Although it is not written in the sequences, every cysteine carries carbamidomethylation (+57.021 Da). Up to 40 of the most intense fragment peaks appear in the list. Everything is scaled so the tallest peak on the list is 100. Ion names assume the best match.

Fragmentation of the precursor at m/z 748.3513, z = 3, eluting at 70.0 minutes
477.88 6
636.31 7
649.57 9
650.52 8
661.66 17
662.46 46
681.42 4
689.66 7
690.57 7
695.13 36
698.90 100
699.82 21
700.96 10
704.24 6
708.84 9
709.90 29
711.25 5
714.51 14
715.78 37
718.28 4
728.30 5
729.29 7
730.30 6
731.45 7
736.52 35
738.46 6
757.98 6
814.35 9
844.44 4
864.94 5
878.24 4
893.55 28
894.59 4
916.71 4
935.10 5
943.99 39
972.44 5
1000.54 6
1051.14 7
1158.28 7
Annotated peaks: y10²⁺ = 636.31, y12-H3PO4²⁺ = 708.84, b8-H2O = 711.25, y11²⁺ = 714.51, precursor-H3PO4³⁺ = 715.78, b8 = 729.29, y12²⁺ = 757.98, y13²⁺ = 814.35, y15-H3PO4²⁺ = 844.44, y14²⁺ = 864.94, y7 = 878.24, y15²⁺ = 893.55, y16²⁺ = 943.99, b10 = 972.44, y18²⁺ = 1051.14, y9 = 1158.28
Interpretation: AATITGTLSRIS[Phospho]LNDDEEEK (0.80); alternatively AATITGTLS[Phospho]RISLNDDEEEK (0.15)
The fragments leave the site open.

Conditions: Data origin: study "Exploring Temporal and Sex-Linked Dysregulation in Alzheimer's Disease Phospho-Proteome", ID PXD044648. Organism: Mus musculus. The sample: material: hippocampus; time: 9 months of age; extract: TiO2-enriched phosphopeptides. Cleaved with trypsin. These are CID spectra acquired on LTQ Orbitrap Elite. MS2 resolution: low (0.5 m/z tolerance).